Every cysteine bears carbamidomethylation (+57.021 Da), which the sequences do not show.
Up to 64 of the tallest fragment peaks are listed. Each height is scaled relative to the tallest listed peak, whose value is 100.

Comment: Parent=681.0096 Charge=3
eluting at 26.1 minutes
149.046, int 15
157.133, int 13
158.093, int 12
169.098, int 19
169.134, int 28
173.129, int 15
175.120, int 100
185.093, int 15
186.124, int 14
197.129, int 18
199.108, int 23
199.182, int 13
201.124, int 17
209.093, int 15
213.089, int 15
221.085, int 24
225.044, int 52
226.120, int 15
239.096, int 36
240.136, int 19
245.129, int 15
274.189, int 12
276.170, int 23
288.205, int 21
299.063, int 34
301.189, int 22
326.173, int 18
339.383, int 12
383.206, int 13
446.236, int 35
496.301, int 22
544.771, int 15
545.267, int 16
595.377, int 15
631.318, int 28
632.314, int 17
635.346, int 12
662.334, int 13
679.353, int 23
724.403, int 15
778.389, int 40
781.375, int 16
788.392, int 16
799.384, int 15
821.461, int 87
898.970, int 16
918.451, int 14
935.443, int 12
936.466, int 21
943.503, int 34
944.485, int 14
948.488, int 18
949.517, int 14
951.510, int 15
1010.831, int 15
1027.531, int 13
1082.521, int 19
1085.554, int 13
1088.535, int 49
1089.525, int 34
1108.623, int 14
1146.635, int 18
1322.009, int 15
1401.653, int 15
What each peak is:
175.120 y1 +R
446.236 y4 +PSS
631.318 y6 +GQ
778.389 y7 +F
948.488 y9 +GL
781.375 b8
632.314 b13++
158.093 y1-NH3
245.129 y2-NH3
226.120 PGA internal
Best candidate: NMGPRPGAPSQGLFGQPSSR [probable]
Chemical formula: C86H137N29O27S
Monoisotopic mass: 2039.9959 Da
Precursor mass error: +5.4 ppm
Share of listed intensity explained: 21%
Bonds covered: 6 of 19
Protein: Nuclear receptor coactivator 5 (Ncoa5, Q91W39)
Protein positions: 496-515
Measured neutral mass: 2040.007 Da
Residues whose order the peaks leave open: N1-A8, P9-Q11, G12-L13, G15-Q16, P17-S19

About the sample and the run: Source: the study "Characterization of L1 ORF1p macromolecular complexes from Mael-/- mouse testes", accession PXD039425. Sample: Mus musculus. The protease used was trypsin. The spectra come from Q Exactive, and fragmentation was by HCD.